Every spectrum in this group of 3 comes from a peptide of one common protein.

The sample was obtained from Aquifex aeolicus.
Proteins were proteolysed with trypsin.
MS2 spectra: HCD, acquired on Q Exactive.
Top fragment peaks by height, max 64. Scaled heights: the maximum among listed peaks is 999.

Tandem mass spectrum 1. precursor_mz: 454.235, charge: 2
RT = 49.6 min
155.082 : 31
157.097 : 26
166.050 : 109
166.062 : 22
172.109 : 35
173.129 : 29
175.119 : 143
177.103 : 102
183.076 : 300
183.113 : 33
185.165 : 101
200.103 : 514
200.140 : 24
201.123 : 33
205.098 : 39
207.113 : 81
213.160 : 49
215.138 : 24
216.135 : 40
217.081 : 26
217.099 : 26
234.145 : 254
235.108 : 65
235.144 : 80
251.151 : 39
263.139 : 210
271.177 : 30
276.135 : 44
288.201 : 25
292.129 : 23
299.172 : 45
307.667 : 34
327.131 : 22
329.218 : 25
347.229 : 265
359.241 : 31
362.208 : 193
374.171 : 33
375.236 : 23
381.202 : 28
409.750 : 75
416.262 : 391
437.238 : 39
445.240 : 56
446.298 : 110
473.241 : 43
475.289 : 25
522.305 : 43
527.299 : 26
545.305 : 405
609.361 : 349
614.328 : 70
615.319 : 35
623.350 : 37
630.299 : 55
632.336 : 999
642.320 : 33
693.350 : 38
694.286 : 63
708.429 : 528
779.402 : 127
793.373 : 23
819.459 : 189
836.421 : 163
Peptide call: AGFSEGALR
Confidence in the match: near certain, 99%
Peak identities:
y1	175.119
y2	288.201
y3	359.241
y4	416.262
y5	545.305
y6	632.336
y7	779.402
y8	836.421
b3	276.135
y2-NH3	271.177
y5-H2O	527.299
y6-H2O	614.328
y6-H2O 2+	307.667
y7-H2O 2+	381.202
int(GFS)	292.129

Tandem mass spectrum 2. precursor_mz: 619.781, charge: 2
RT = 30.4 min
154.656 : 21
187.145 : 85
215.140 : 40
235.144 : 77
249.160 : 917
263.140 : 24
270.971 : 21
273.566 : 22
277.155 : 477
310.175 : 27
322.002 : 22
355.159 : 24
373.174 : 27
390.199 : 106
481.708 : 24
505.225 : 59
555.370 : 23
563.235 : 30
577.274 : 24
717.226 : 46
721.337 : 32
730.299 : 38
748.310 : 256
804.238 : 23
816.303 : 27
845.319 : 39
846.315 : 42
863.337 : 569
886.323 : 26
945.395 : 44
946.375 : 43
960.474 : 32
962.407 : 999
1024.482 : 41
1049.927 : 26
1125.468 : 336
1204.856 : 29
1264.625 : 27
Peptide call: IYVDENDNEK
Confidence in the match: near certain, 99%
Peak identities:
y3	390.199
y4	505.225
y6	748.310
y7	863.337
y8	962.407
y8 2+	481.708
y9	1125.468
y9 2+	563.235
b2	277.155
y3-NH3	373.174
y6-H2O	730.299
y7-H2O	845.319
y7-NH3	846.315
b8-H2O	945.395
b8-NH3	946.375
a2	249.160
int(YV-CO)	235.144
int(YV)	263.140

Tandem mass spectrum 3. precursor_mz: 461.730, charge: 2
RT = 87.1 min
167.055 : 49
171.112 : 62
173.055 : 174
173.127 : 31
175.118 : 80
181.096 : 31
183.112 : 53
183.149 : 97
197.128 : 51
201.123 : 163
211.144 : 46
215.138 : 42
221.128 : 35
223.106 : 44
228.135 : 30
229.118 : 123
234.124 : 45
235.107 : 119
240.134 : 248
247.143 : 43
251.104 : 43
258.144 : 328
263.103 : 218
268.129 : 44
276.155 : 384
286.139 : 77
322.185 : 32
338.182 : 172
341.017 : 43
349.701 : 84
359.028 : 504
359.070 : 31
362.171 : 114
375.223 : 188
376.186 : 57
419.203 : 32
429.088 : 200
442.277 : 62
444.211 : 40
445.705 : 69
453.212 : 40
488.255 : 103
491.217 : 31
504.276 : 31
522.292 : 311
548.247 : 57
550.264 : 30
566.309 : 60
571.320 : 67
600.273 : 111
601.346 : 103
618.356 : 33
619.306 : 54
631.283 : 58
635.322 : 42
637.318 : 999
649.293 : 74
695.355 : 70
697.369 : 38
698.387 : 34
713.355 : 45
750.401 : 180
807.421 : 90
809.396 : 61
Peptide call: DGLDFVEK
Confidence in the match: near certain, 99%
Peak identities:
y2	276.155
y3	375.223
y4	522.292
y5	637.318
y6	750.401
y7	807.421
b2	173.055
b3	286.139
y4-H2O	504.276
y5-H2O	619.306
b3-H2O	268.129
a3	258.144
precursor-NH3 2+	453.212
int(GL)	171.112
int(LD-CO)	201.123
int(LD)	229.118
int(DF-CO)	235.107
int(FV)	247.143
int(DF)	263.103
int(DFV)	362.171
int(LDF)	376.186
int(DFVE)	491.217

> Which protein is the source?
Propionate--CoA ligase (acs, O67872).

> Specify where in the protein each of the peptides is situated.
IYVDENDNEK (100-109), AGFSEGALR (167-175), DGLDFVEK (210-217).

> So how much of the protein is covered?
A total of 27 of 510 residues (5%).